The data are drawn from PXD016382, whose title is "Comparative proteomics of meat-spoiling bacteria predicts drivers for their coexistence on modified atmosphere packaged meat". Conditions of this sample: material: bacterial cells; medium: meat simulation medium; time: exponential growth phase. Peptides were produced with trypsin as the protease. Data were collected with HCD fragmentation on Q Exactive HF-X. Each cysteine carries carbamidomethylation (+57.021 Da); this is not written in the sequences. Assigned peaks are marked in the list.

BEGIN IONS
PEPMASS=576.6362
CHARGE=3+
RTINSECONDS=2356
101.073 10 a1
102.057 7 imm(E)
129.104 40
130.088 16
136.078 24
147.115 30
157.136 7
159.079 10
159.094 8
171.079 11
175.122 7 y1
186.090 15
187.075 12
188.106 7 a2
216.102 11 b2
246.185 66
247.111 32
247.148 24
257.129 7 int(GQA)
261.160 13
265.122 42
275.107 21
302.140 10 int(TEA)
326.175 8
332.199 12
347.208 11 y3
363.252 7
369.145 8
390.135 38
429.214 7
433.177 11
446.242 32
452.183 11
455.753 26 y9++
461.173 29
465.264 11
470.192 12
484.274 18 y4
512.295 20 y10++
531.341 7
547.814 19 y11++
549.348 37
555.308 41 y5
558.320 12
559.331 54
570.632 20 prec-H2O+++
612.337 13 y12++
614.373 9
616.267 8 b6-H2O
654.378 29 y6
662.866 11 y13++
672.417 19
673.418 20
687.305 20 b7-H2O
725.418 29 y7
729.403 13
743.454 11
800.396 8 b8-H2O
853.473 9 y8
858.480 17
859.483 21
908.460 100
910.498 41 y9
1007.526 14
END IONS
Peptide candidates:
  QSSTTEAIGQAVAHTAR (confidence 99%)
Modified residues: none; Chemical formula: C70H118N24O27; Precursor mass error: +15.6 ppm; Share of listed intensity explained: 30%; Cleavages seen: 13 of 16; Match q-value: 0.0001; Organism: Brochothrix thermosphacta; Neutral mass: 1726.887 Da
Likely interfering peptide: EYDALINANK, 2+, precursor 575.80. Ions: y1 147.115, y2 261.160, y3 332.199, y4 446.242, y5 559.331, y6 672.417, y7 743.454, y8 858.480